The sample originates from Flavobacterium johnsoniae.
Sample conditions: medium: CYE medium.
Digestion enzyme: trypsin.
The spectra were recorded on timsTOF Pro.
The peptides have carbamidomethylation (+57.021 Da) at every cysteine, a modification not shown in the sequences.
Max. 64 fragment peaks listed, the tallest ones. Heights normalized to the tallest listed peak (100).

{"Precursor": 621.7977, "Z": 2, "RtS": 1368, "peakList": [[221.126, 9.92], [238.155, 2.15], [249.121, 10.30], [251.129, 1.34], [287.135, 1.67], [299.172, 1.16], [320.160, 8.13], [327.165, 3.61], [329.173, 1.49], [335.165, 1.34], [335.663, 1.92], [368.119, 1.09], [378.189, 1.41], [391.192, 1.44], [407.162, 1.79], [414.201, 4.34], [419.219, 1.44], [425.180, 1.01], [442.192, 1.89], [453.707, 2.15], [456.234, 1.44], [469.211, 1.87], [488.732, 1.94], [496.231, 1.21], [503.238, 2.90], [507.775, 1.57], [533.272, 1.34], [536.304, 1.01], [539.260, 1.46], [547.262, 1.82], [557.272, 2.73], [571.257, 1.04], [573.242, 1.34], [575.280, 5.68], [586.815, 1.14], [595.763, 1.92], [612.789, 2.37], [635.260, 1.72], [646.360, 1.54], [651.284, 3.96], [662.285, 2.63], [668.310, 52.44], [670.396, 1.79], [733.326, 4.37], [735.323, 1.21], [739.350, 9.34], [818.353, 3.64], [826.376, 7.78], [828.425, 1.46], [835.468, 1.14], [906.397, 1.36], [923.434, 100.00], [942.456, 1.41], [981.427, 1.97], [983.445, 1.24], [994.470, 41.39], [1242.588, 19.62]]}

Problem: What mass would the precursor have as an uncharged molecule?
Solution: 1241.581 Da, calculated as (m/z − 1.00728) × 2.

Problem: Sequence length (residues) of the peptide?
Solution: It has 12 residues.

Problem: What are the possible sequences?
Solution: TFAPSAPGHDSR
Confidence: 99%

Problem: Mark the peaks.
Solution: a2 (221.126), b2 (249.121), b3 (320.160), int(APSA) (327.165), y9-NH3 2+ (453.707), y10-H2O 2+ (488.732), y4-H2O (496.231), int(PSAPGH) (547.262), b6-H2O (557.272), y5 (571.257), b6 (575.280), prec-H2O 2+ (612.789), y6-NH3 (651.284), y6 (668.310), y7 (739.350), y8 (826.376), y9-NH3 (906.397), y9 (923.434), b10 (981.427), y10 (994.470), prec (1242.588)

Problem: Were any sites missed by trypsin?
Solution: Count: 0.

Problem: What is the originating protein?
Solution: Cell envelope biogenesis protein OmpA (BKM63_04650, A0A1J7CPQ2), residues 99 to 110.